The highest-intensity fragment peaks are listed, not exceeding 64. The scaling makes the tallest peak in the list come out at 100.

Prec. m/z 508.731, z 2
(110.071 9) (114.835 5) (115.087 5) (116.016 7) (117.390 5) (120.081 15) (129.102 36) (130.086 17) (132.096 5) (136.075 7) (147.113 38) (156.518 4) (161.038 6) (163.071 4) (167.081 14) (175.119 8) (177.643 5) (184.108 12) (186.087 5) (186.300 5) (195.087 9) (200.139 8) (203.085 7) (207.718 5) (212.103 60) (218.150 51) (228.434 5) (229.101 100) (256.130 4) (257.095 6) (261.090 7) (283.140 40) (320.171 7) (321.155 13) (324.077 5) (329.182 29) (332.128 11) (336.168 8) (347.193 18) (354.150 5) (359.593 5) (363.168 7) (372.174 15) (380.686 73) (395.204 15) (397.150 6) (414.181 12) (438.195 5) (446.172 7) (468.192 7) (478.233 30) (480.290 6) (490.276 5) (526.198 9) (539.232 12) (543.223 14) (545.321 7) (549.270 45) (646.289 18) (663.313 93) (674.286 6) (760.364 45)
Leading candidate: C[Pyro-carbamidomethyl]LPNAMEAK [0.75]
Fragment matches: 116.016 a1+, 129.102 y1-H2O+, 130.086 y1-NH3+, 147.113 y1+, 184.108 PN-CO internal, 186.087 NA internal, 200.139 y2-H2O+, 203.085 AM internal, 212.103 PN internal, 218.150 y2+, 229.101 a2+, 257.095 b2+, 261.090 ME internal, 283.140 PNA internal, 329.182 y3-H2O+, 332.128 AME internal, 347.193 y3+, 354.150 b3+, 372.174 y7-NH3++, 380.686 y7++, 414.181 PNAM internal, 446.172 NAME internal, 468.192 b4+, 478.233 y4+, 539.232 b5+, 543.223 PNAME internal, 549.270 y5+, 646.289 y6-NH3+, 663.313 y6+, 760.364 y7+

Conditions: Protease used: trypsin. Instrument | Q Exactive.